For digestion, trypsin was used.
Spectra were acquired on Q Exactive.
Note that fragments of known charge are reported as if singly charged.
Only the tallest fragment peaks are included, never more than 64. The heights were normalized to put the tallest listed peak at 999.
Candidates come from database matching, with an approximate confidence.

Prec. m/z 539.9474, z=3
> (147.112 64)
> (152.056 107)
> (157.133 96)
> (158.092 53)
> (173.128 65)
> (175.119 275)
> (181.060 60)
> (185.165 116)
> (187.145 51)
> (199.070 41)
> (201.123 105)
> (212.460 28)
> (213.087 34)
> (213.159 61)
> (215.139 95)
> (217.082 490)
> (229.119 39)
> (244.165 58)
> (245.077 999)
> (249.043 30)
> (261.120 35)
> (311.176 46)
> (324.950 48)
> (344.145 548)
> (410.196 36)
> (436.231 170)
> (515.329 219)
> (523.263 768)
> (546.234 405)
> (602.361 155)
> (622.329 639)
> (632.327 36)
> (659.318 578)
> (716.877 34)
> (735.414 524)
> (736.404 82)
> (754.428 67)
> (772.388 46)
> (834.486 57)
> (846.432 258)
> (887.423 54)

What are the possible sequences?
REMELIDESGALVR (very high, 99%)

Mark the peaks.
175.119	y1
515.329	y5
602.361	y6
846.432	y8
546.234	b4
659.318	b5
887.423	b7
158.092	y1-NH3

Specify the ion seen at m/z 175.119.
m/z 175.119 is labelled y1, which refers to the last residue (R), charge 1+.